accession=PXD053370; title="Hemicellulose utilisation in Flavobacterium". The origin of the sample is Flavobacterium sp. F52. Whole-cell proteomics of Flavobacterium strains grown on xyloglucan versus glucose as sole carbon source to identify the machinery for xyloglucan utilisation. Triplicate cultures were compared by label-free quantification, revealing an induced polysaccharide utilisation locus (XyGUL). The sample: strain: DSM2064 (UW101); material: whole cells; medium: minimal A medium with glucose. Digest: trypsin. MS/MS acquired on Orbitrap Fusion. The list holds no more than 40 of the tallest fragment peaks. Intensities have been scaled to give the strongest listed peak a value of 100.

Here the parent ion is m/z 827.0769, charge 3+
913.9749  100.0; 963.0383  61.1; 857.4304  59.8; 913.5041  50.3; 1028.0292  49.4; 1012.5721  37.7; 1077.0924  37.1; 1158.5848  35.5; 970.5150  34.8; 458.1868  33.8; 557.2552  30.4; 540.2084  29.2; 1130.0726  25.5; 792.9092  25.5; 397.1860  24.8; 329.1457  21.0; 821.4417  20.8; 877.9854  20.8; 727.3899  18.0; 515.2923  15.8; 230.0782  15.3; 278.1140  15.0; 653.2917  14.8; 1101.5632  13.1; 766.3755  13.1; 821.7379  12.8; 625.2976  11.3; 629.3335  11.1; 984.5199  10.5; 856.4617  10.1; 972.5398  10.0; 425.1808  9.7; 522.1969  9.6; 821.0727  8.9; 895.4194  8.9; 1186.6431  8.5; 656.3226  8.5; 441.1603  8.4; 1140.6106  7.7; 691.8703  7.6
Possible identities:
1. YGGFDLLEMAIEGVQNLNPDRK 99%
Formula: C109H171N29O35S; Observed mass: 2478.209 Da
Ions assigned: 515.2923 is y4, 629.3335 is y5, 856.4617 is y7, 984.5199 is y8, 1140.6106 is y10, 691.8703 is y12++, 727.3899 is y13++, 792.9092 is y14++, 857.4304 is y15++, 913.9749 is y16++, 970.5150 is y17++, 1028.0292 is y18++, 1101.5632 is y19++, 1130.0726 is y20++, 1158.5848 is y21++, 278.1140 is b3, 425.1808 is b4, 540.2084 is b5, 653.2917 is b6, 766.3755 is b7, 895.4194 is b8, 522.1969 is b5-H2O, 397.1860 is a4, 625.2976 is a6, 821.0727 is parent-H2O+++
Likely also present: DNVEVVAINDLLDVDHLAYLLK, 3+, precursor 827.78. Ions: 230.0782 is b2, 329.1457 is b3, 458.1868 is b4, 557.2552 is b5, 656.3226 is b6, 1186.6431 is y10